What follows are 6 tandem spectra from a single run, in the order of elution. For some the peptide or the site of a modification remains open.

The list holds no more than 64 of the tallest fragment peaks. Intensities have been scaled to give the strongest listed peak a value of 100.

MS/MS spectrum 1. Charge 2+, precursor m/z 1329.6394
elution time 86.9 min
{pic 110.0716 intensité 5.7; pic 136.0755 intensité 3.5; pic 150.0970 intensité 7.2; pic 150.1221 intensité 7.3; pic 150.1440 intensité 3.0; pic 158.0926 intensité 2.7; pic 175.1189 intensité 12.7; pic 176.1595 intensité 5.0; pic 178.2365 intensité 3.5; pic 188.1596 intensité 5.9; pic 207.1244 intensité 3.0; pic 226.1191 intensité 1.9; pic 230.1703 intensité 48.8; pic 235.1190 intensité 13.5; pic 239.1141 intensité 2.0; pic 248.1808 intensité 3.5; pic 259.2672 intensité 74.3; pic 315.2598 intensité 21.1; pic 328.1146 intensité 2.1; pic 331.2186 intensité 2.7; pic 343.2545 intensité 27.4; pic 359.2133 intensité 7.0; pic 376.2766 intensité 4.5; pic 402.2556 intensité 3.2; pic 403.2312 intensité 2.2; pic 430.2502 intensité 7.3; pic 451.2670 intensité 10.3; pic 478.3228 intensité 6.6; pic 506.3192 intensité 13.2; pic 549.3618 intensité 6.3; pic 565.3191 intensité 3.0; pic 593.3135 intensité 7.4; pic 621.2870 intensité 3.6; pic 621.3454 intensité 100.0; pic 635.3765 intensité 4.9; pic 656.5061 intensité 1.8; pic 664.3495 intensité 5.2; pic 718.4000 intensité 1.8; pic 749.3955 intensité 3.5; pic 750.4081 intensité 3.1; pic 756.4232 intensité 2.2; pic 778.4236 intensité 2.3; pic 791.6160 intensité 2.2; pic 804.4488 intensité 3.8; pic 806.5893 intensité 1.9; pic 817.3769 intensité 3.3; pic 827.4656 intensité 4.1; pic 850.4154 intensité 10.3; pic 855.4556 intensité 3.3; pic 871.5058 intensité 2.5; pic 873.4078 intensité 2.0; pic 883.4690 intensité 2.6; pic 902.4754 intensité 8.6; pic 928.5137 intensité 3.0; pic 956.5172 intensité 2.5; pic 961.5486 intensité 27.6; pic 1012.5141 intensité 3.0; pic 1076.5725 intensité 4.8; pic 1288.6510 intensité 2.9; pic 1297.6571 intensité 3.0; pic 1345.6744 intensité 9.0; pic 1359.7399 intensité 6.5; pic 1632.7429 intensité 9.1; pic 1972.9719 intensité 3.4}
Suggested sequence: (tmt)-IYDPHTYEGM(ox)EDLVQAFVER selected as M+1
Probability correct: 85%
Next best: (tmt)-IYDPHTYEGM(ox)EDLVAQFVER selected as M+1 (prob. 15%)
Labelled peaks under the best match: imm(H) = 110.0716, imm(Y) = 136.0755, y1-NH3 = 158.0926, y1 = 175.1189, int(PH-CO) = 207.1244, tag ion = 230.1703, int(PH) = 235.1190, int(HT) = 239.1141, a1 = 315.2598, b1 = 343.2545, y3 = 403.2312, a2 = 478.3228, b2 = 506.3192, b3 = 621.3454, b4 = 718.4000, y6 = 749.3955, a5 = 827.4656, b5 = 855.4556, y8 = 961.5486, y9 = 1076.5725, y11-CH4SO = 1288.6510, y12-CH4SO = 1345.6744, b12-CH4SO = 1632.7429

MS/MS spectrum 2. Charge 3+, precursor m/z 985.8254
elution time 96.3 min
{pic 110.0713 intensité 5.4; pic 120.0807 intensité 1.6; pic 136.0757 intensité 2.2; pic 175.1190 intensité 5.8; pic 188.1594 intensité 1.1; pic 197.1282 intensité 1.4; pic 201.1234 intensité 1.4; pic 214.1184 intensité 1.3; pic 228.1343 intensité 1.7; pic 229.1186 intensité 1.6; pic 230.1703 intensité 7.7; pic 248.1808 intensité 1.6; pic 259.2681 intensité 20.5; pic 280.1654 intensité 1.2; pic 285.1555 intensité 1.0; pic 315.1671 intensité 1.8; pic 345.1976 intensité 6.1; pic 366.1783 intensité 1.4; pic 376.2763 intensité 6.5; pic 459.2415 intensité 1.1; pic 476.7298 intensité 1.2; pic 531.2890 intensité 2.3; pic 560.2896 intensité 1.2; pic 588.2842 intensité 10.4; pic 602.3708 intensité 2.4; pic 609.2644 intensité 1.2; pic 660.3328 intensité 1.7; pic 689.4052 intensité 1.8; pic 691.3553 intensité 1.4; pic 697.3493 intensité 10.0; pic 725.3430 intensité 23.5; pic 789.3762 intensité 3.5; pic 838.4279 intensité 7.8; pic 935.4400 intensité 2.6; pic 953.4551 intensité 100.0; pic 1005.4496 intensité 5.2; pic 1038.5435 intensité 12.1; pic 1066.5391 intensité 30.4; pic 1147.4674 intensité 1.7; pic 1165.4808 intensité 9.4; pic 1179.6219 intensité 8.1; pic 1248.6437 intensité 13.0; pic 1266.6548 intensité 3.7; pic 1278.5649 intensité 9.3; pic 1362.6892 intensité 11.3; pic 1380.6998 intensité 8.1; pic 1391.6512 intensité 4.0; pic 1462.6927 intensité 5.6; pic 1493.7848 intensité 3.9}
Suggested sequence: (tmt)-N(deam)NEHLDILSNIAIIC(cam)SEEENIER
Probability correct: 98%
Labelled peaks: imm(H) = 110.0713, y1 = 175.1190, int(LS) = 201.1234, int(NI) = 228.1343, int(LD) = 229.1186, tag ion = 230.1703, int(LSN) = 315.1671, b1 = 345.1976, int(HLD) = 366.1783, b2 = 459.2415, y4 = 531.2890, a3 = 560.2896, b3 = 588.2842, y5 = 660.3328, a4 = 697.3493, b4 = 725.3430, y6 = 789.3762, b5 = 838.4279, b6-H2O = 935.4400, b6 = 953.4551, y8 = 1005.4496, a7 = 1038.5435, b7 = 1066.5391, y9-H2O = 1147.4674, y9 = 1165.4808, b8 = 1179.6219, b9-H2O = 1248.6437, b9 = 1266.6548, y10 = 1278.5649, b10-H2O = 1362.6892, b10 = 1380.6998, y11 = 1391.6512, y12 = 1462.6927, b11 = 1493.7848

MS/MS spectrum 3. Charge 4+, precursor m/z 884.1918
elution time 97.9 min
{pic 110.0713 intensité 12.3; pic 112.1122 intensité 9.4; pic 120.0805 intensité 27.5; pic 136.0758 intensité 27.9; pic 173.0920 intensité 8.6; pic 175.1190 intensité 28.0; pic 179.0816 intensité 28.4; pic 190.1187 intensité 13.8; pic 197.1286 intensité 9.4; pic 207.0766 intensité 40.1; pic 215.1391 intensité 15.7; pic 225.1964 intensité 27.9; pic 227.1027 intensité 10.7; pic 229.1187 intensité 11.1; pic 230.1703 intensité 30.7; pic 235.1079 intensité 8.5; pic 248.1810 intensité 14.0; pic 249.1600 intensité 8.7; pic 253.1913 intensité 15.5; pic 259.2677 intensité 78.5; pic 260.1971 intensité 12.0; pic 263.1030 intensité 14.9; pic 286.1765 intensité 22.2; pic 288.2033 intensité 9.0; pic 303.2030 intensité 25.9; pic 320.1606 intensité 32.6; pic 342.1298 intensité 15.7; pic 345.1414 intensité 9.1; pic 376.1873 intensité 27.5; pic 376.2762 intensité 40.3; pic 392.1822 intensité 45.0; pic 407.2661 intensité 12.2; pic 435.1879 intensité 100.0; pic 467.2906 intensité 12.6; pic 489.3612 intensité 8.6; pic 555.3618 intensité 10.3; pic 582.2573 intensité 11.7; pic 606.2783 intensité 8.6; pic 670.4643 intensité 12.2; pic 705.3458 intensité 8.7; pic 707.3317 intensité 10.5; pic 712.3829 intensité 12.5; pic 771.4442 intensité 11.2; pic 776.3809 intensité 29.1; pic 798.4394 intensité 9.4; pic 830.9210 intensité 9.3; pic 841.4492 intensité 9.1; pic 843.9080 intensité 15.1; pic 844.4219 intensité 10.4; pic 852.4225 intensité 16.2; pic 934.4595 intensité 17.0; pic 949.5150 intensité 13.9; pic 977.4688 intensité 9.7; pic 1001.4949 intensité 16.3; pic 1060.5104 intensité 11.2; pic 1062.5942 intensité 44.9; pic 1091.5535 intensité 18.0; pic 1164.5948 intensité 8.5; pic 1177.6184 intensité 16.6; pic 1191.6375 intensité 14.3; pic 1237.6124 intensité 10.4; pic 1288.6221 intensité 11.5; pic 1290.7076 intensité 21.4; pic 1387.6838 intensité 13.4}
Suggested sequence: (tmt)-M(ox)N(deam)NVAPQPEASQTESGDQILDLQDVTLAFR
Probability correct: 50%
Next best: (tmt)-M(ox)NN(deam)VAPQPEASQTESGDQILDLQDVTLAFR (prob. 40%)
Labelled peaks under the best match: imm(F) = 120.0805, y1 = 175.1190, tag ion = 230.1703, b3 = 606.2783, b4 = 705.3458, b5-CH4SO = 712.3829, b5 = 776.3809, y8 = 949.5150, b7 = 1001.4949, y9 = 1062.5942, y10 = 1177.6184, y11 = 1290.7076

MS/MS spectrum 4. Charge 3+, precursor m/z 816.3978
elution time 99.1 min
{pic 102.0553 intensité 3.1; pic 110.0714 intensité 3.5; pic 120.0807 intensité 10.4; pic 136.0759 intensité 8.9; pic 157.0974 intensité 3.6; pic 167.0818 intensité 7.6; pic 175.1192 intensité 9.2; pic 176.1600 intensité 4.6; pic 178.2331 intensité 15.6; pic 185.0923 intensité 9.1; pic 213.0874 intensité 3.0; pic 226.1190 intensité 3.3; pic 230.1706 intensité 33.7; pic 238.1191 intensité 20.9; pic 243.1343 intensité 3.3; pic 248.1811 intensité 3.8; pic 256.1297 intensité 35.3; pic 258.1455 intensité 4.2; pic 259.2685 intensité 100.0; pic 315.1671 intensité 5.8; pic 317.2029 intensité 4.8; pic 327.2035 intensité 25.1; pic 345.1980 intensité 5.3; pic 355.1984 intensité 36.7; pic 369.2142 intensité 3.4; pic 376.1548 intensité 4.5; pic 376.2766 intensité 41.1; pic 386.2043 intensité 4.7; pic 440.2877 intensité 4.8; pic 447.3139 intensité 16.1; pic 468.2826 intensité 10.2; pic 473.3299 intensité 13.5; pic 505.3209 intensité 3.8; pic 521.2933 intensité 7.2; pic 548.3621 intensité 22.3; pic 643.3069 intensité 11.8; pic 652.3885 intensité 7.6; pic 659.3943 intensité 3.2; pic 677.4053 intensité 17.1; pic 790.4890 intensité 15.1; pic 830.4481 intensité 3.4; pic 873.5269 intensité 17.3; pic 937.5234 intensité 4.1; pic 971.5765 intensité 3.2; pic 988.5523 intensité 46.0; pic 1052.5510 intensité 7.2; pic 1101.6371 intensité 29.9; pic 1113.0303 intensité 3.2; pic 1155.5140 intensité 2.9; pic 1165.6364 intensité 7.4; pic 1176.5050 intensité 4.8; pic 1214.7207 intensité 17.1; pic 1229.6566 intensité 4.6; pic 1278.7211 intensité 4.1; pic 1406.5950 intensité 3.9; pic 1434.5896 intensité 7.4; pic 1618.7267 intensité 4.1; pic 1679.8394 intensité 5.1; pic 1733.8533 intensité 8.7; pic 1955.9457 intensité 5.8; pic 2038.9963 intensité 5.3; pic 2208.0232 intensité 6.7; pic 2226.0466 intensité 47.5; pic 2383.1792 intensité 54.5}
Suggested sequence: (tmt)-DM(ox)FESFTDEEIAIFEK(tmt) + a sodium ion in place of a proton (+21.982 Da) (site open)
Probability correct: 30%
Labelled peaks: imm(E) = 102.0553, imm(F) = 120.0807, tag ion = 230.1706, a1 = 317.2029, b1 = 345.1980, y1 = 376.2766, y2 = 505.3209, y3 = 652.3885, y8 = 1229.6566, b10-CH4SO = 1434.5896, y12 = 1679.8394, y14 = 1955.9457, y15-CH4SO = 2038.9963

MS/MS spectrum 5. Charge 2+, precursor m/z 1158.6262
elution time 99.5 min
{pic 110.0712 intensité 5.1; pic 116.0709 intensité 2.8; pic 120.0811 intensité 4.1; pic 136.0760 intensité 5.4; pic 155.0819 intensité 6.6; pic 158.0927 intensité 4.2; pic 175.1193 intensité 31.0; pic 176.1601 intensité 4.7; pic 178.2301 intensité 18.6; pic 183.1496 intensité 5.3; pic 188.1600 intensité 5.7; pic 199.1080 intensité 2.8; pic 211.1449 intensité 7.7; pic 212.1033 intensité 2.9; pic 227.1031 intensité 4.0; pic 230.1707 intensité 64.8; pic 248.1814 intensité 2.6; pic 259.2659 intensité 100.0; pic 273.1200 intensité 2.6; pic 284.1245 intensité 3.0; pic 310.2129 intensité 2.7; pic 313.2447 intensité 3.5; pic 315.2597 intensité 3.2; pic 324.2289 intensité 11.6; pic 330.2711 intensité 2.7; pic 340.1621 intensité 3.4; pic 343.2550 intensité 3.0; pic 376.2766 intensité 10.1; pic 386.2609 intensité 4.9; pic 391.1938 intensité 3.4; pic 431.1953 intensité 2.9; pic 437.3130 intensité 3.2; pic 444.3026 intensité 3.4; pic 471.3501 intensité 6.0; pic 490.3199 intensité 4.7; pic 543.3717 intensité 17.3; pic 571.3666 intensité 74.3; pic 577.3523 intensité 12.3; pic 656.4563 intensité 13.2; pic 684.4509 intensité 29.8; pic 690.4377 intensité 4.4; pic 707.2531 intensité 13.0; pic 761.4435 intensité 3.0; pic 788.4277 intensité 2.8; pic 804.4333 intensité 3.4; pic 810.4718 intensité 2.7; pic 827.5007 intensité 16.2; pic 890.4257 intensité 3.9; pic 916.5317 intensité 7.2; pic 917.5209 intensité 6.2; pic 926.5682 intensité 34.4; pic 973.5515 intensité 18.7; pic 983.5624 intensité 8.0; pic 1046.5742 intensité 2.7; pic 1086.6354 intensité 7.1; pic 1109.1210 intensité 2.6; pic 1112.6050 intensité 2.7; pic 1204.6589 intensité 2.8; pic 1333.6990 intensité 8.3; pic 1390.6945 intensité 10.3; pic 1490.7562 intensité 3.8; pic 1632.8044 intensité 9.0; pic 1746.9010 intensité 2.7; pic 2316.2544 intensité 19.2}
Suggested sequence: (tmt)-LK(succ)LPSDEYDVPLLITDR
Probability correct: 90%
Labelled peaks: imm(Y) = 136.0760, y1-NH3 = 158.0927, y1 = 175.1193, int(LP-CO) = 183.1496, int(LP) = 211.1449, tag ion = 230.1707, y2-NH3 = 273.1200, int(VPL) = 310.2129, a1 = 315.2597, int(PLL) = 324.2289, b1 = 343.2550, y3 = 391.1938, int(PLLI) = 437.3130, a2 = 543.3717, b2 = 571.3666, a3 = 656.4563, b3 = 684.4509, int(PSDEYD) = 707.2531, y7-NH3 = 810.4718, y7 = 827.5007, y8 = 926.5682, b6 = 983.5624, b7 = 1112.6050, y10 = 1204.6589, y11 = 1333.6990, b9 = 1390.6945, y14 = 1632.8044, precursor = 2316.2544

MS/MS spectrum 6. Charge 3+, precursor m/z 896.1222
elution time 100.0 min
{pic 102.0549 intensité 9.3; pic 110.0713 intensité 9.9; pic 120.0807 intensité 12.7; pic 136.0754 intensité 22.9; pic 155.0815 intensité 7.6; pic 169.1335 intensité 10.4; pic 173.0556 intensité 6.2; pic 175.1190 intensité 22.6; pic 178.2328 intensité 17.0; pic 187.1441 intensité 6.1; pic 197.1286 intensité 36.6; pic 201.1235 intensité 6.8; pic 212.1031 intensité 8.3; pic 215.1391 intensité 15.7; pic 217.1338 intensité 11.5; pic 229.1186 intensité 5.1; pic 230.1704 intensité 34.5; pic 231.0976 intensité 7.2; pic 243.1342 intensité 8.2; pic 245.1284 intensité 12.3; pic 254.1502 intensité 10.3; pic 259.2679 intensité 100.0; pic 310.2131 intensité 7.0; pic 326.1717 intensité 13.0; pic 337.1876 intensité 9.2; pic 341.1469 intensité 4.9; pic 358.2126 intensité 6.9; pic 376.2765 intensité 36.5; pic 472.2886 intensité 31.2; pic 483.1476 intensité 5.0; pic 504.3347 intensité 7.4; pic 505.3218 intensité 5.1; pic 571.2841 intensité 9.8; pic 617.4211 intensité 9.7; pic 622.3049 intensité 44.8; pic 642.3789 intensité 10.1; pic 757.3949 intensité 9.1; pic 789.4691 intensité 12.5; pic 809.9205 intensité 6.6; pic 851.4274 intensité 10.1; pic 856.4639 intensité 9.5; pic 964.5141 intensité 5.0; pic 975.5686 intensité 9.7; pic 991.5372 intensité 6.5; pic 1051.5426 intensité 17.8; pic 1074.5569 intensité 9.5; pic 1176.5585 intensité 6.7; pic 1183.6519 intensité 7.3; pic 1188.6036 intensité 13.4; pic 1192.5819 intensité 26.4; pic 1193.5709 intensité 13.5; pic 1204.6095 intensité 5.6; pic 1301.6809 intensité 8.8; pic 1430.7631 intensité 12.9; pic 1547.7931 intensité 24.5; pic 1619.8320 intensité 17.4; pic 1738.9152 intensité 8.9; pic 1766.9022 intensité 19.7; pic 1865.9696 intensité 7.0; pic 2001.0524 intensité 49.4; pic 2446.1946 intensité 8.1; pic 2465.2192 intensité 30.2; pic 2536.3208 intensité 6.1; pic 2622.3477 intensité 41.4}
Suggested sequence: (tmt)-YNDIREGDILEAFVM(ox)QEIER selected as M+1
Probability correct: 50%
Labelled peaks: imm(E) = 102.0549, imm(F) = 120.0807, imm(Y) = 136.0754, y1 = 175.1190, tag ion = 230.1704, b3 = 622.3049, b12²⁺ = 809.9205, y9-CH4SO = 1074.5569, b8 = 1192.5819, b11 = 1547.7931

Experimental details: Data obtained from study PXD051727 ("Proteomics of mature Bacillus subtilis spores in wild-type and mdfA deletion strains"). Sample origin: Bacillus subtilis PY79. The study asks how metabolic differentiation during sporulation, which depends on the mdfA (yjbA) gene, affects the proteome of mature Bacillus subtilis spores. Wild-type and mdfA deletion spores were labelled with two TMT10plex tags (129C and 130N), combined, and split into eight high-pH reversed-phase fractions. Recorded for this sample: strain: PY79; material: mature spores; extract: high pH reversed-phase peptide fraction; fraction: 2. The digesting enzyme was trypsin. Spectrometer: Orbitrap Fusion.